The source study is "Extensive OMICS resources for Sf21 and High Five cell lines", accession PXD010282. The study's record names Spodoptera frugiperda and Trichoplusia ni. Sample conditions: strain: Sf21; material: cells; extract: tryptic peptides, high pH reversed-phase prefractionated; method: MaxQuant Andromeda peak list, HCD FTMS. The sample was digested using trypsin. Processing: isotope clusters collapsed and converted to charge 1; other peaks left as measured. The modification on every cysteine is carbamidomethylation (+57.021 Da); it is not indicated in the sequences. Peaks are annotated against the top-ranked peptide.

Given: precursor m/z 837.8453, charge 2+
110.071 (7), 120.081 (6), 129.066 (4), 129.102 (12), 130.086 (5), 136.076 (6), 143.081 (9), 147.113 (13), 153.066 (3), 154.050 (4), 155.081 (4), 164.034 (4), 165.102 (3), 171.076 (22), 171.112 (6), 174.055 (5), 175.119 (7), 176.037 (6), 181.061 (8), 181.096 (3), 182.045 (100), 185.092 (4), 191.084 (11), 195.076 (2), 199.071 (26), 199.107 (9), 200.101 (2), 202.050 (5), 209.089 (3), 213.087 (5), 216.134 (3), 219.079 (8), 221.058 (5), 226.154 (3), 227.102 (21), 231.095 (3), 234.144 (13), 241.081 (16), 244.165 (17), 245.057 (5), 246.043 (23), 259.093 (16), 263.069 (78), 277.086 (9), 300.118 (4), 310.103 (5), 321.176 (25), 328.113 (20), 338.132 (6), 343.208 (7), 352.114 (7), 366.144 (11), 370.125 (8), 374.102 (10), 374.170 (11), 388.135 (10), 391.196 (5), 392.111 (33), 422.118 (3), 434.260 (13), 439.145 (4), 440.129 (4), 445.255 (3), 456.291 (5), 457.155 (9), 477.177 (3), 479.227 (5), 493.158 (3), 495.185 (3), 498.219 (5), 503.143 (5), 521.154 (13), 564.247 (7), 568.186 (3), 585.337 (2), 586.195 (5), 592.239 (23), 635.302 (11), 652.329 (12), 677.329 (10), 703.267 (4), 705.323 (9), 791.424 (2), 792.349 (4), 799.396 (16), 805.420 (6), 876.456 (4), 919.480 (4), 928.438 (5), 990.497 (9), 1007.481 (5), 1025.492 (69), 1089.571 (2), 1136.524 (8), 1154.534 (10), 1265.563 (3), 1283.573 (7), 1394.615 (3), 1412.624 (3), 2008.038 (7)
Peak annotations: 147.11 is y1, 234.14 is y2, 321.18 is y3, 434.26 is y4, 652.33 is y5, 799.40 is y6, 928.44 is y7, 1025.49 is y8, 1154.53 is y9, 1283.57 is y10, 1412.62 is y11, 263.07 is b2, 392.11 is b3, 521.15 is b4, 129.10 is y1-H2O, 130.09 is y1-NH3, 216.13 is y2-H2O, 635.30 is y5-NH3, 391.20 is y6-H2O 2+, 1007.48 is y8-H2O, 1136.52 is y9-H2O, 1265.56 is y10-H2O, 1394.62 is y11-H2O, 199.07 is b2-CH4SO, 245.06 is b2-H2O, 328.11 is b3-CH4SO, 374.10 is b3-H2O, 457.16 is b4-CH4SO, 503.14 is b4-H2O, 586.20 is b5-CH4SO, 493.16 is a4, 370.13 is internal EEE-H2O, 374.17 is internal PEF, 388.14 is internal EEE, 477.18 is internal EFW[+31.9898]-H2O, 479.23 is internal FW[+31.9898]L, 495.19 is internal EFW[+31.9898], 592.24 is internal PEFW[+31.9898], 705.32 is internal PEFW[+31.9898]L, 792.35 is internal PEFW[+31.9898]LS, 120.08 is imm. F
Candidates:
#1 DM[+15.9949]EEEPEFW[+31.9898]LSSK (0.90)
Formula: C72H103N15O29S | Calculated monoisotopic mass: 1673.6767 Da | Mass error: -0.4 ppm | Explained intensity: 52% | Measured neutral mass: 1673.676 Da | Order taken from the database: D1-M2